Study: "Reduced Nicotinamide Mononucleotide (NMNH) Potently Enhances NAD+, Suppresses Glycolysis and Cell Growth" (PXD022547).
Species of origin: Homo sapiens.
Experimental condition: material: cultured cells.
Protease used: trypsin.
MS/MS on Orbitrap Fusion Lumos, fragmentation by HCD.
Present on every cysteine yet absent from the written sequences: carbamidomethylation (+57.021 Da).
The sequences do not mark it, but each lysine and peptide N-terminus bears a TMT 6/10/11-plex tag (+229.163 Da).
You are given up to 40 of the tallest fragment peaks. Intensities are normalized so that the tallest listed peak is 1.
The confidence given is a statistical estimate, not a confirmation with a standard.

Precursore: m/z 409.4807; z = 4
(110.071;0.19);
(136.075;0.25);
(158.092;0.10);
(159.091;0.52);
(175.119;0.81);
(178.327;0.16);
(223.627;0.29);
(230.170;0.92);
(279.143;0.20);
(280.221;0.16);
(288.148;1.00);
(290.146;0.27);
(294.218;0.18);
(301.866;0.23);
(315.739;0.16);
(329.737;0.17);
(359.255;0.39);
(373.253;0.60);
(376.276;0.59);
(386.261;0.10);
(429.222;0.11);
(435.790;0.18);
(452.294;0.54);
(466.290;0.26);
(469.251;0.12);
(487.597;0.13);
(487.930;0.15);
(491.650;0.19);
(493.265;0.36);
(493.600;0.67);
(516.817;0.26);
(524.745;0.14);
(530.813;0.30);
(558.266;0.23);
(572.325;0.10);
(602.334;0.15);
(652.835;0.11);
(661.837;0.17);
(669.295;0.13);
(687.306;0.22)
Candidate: KASWEERDR (confidence 99%)
Formula: C65[13C]8H117N19[15N]2O21; Monoisotopic mass: 1633.8942 Da; Precursor error: -0.3 ppm; Share of listed intensity explained: 56%
Annotated peaks:
158.092 y1-NH3
159.091 imm. W
175.119 y1
223.627 y3(2+)
230.170 whole tag
279.143 y4-H2O(2+)
288.148 y4(2+)
290.146 y2
294.218 b1(2+)
329.737 b2(2+)
373.253 b3(2+)
429.222 y3-NH3
466.290 b4(2+)
487.597 b8(3+)
487.930 b8(3+) 13C
524.745 y8(2+)
530.813 b5(2+)
558.266 y4-NH3
687.306 y5-NH3